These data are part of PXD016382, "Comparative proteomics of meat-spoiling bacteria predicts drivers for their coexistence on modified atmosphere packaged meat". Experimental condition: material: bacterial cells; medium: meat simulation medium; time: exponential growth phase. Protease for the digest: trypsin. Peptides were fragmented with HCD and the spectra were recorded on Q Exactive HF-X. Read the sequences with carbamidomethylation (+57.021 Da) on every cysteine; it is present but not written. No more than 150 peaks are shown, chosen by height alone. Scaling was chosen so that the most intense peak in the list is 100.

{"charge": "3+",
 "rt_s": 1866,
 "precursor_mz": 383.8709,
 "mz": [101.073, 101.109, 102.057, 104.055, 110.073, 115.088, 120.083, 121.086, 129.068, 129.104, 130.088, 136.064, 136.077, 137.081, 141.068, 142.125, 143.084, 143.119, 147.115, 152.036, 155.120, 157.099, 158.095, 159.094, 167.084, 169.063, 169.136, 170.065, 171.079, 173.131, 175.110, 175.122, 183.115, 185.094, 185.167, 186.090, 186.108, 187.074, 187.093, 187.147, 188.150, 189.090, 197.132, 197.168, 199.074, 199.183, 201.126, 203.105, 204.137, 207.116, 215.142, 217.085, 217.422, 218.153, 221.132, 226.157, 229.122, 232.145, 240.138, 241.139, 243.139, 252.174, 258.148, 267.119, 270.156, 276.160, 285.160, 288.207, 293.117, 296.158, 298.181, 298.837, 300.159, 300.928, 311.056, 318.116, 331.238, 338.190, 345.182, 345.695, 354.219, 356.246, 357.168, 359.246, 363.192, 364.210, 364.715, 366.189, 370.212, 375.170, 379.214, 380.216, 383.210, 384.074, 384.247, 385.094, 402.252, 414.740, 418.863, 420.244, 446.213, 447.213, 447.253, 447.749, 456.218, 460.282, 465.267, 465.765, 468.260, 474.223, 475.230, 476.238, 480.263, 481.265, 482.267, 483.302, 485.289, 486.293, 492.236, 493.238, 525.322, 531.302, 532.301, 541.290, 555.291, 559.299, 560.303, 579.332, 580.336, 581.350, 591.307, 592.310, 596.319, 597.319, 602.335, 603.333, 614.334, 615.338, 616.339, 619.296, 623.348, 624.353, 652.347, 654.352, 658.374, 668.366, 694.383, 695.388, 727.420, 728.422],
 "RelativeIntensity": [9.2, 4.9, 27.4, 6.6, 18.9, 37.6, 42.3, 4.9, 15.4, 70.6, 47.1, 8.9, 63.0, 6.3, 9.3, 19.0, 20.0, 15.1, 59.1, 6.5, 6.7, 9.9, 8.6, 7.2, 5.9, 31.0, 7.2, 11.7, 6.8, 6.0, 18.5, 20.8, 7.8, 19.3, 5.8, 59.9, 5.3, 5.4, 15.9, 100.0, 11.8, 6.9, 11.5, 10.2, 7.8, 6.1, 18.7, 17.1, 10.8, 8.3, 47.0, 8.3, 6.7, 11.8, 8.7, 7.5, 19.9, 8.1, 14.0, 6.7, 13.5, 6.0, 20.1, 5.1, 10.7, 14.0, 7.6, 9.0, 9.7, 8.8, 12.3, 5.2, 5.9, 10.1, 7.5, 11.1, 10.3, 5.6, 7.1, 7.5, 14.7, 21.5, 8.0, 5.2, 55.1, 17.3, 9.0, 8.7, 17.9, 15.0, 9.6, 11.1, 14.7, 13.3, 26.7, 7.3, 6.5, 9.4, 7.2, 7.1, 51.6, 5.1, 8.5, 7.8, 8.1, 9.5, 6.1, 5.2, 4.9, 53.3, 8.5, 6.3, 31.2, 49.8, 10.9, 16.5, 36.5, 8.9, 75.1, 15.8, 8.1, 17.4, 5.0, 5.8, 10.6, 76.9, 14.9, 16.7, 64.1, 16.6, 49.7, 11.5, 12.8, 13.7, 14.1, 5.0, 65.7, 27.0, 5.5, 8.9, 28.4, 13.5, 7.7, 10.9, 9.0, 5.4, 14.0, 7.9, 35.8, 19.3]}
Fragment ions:
147.115 y1
276.160 y2
363.192 y3
492.236 y4
591.307 y5
296.158 y5^2
446.213 b4
559.299 b5
658.374 b6
129.104 y1-H2O
130.088 y1-NH3
258.148 y2-H2O
345.182 y3-H2O
474.223 y4-H2O
379.214 y7-H2O^2
357.168 b3-H2O
541.290 b5-H2O
101.109 a1
531.302 a5
300.159 int. DAL
318.116 int. MDA
102.057 imm E
104.055 imm M
447.213 b4 isotope
475.230 y4-H2O isotope
493.238 y4 isotope
532.301 a5 isotope
560.303 b5 isotope
592.310 y5 isotope
Possible sequences: {"KMDALVESEK": "secure, 99%"}
Formula: C48H84N12O18S | Calculated mass: 1148.5747 Da | Error: +14.0 ppm | Bonds covered: 6 of 9 | Stretches of unproven order: K1-A4